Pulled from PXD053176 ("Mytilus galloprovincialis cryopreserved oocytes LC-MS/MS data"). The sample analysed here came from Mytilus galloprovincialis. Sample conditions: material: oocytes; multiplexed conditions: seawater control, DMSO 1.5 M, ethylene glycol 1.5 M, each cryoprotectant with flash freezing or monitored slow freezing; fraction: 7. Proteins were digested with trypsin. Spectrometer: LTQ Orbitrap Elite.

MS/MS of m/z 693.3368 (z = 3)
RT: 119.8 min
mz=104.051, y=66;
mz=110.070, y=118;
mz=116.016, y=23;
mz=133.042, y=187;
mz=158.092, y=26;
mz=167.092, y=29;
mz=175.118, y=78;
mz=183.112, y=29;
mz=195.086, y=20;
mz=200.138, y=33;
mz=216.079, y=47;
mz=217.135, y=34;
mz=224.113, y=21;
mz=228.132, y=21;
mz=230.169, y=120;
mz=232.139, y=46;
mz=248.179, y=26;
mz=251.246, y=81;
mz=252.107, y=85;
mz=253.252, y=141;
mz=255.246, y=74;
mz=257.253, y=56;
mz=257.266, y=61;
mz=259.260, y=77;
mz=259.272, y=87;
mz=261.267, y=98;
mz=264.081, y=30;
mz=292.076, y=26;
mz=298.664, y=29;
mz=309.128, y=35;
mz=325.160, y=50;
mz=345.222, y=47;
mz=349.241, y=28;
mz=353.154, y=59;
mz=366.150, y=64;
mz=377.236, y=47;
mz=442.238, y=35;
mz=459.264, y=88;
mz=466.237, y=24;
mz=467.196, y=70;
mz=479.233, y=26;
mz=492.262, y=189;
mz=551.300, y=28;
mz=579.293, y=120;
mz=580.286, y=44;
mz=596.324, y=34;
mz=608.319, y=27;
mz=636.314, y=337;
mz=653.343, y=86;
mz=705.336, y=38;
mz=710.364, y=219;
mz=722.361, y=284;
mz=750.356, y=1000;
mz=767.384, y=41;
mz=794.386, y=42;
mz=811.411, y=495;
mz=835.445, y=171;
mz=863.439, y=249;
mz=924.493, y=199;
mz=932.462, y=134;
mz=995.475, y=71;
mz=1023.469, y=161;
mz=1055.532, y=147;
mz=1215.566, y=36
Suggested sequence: [TMT6plex]-FDSGNLC[Carbamidomethyl]MITGGHNLGR (confidence 99%)
Mods: a TMT 6/10/11-plex tag on the N-terminus and carbamidomethylation on C7
Calculated mass: 2077.0036 Da
Mass error: -7.2 ppm
Bond coverage: 16 of 16
From protein: 40S ribosomal protein S4 (MGAL_10B081526, A0A8B6FLH7)
Location: 192-208
Order not shown by the fragments: none
Marked peaks:
y1	175.118
y2	232.139
y3	345.222
y4	459.264
y5	596.324
y5^2+	298.664
y6	653.343
y7	710.364
y8	811.411
y9	924.493
y10	1055.532
y11	1215.566
b1	377.236
b2	492.262
b3	579.293
b4	636.314
b5	750.356
b6	863.439
b7	1023.469
y1-NH3	158.092
y4-NH3	442.238
y8-NH3	794.386
a1	349.241
a3	551.300
a4	608.319
a5	722.361
a6	835.445
a7	995.475
int GH-CO	167.092
int GH	195.086
int NL-CO	200.138
int HN-CO	224.113
int NL	228.132
int HN	252.107
int C[Carbamidomethyl]M-CO	264.081
int C[Carbamidomethyl]M	292.076
int GHN	309.128
int TGGH	353.154
int GGHN	366.150
imm M	104.051
imm H	110.070
imm C(cam)	133.042
intact tag	230.169